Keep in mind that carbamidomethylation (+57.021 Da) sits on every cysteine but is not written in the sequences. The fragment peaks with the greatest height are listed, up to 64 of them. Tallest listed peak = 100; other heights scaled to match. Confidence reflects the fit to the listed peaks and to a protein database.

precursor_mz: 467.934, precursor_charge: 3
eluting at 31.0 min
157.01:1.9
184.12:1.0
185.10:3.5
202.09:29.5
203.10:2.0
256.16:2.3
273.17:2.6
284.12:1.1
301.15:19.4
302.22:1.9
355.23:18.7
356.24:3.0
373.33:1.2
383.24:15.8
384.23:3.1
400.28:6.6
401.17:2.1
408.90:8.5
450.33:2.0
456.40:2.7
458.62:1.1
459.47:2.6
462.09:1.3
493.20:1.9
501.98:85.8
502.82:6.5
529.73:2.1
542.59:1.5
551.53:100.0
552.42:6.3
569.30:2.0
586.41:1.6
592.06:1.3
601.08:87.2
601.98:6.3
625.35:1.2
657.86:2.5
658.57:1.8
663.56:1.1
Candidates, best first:
1) SNVVWANTAALKK, 99%
Modifications: none | Calculated monoisotopic mass: 1400.7776 Da | Matched intensity: 83% | From protein: Probable sugar-binding periplasmic protein (H641_05700, U1EXT0) | Organism: Cutibacterium granulosum | Observed mass: 1400.780 Da
What each peak is: y4+ = 459.47, y8++ = 408.90, y9++ +W = 501.98, y10++ +V = 551.53, y11++ +V = 601.08, y12++ +N = 657.86, b2+ +SN = 202.09, b3+ +V = 301.15, b4+ +V = 400.28, b2-NH3+ = 185.10, b4-NH3+ = 383.24, b5-NH3+ = 569.30, b4-NH3+ iso1 = 384.23, b4+ iso1 = 401.17

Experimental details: Origin (species): Cutibacterium granulosum DSM 20700. The proteins had been digested by trypsin. Instrument: Orbitrap Fusion Lumos (fragmentation by CID). Fragment tolerance: 0.5 m/z.